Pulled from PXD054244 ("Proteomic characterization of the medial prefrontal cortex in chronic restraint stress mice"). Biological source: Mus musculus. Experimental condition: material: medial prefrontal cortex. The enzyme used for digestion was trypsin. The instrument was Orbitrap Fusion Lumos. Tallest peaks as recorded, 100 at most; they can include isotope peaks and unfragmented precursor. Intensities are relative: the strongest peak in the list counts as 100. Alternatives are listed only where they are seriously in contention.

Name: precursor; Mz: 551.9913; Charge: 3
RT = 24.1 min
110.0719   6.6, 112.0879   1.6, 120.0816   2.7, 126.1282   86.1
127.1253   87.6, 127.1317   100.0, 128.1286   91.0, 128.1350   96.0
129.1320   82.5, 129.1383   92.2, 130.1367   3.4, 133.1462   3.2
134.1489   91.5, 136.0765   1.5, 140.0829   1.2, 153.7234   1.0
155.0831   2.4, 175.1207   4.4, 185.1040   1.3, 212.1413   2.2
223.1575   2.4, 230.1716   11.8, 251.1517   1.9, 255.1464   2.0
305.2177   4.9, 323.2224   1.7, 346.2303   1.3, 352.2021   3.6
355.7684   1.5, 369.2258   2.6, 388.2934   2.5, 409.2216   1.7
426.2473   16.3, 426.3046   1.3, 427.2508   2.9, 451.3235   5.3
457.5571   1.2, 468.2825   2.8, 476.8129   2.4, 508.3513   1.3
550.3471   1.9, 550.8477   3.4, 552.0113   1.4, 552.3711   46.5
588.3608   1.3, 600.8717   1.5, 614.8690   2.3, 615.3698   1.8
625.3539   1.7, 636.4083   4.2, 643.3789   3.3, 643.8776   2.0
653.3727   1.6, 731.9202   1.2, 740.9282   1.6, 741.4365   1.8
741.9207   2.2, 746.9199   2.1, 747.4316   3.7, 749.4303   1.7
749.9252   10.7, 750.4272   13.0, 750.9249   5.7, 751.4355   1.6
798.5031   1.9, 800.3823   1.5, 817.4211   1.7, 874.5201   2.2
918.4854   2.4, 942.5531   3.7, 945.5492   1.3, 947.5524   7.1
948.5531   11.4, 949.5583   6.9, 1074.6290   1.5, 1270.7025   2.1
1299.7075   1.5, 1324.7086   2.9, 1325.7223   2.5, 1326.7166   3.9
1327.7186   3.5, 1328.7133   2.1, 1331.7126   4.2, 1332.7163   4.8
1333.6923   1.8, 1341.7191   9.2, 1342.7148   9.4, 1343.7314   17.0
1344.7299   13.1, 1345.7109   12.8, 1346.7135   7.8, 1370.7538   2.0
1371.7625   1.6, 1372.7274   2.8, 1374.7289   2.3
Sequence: (tmtpro)-K(tmtpro)TNFEGPPR, probability 98%
Mods: a TMTpro tag on the N-terminus and a TMTpro tag on K1 | Molecular formula: C62[13C]14H122N16[15N]4O20 | Bond coverage: 5 of 8 | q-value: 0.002 | From protein: Fibronectin type III and SPRY domain-containing protein 1 (Fsd1, Q7TPM6) | Protein's organism: Mus musculus | Measured neutral mass: 1652.952 Da | Residues the ladder does not order: K1-N3
Peak labels:
- imm. R-NH3, 112.0879
- imm. F, 120.0816
- tag reporter, 126.1282
- tag reporter, 127.1253
- tag reporter, 127.1317
- tag reporter, 128.1286
- tag reporter, 128.1350
- tag reporter, 129.1320
- tag reporter, 129.1383
- tag reporter, 130.1367
- tag reporter, 133.1462
- tag reporter, 134.1489
- y_1, 175.1207
- y_2-NH3, 255.1464
- whole tag, 305.2177
- y_3-NH3, 352.2021
- y_3, 369.2258
- y_4-NH3, 409.2216
- y_4, 426.2473
- y_4 M+1, 427.2508
- b_3++, 476.8129
- b_4++, 550.3471
- b_5++, 614.8690
- b_5++ M+1, 615.3698
- b_6++, 643.3789
- b_6++ M+1, 643.8776
- b_8-NH3++, 731.9202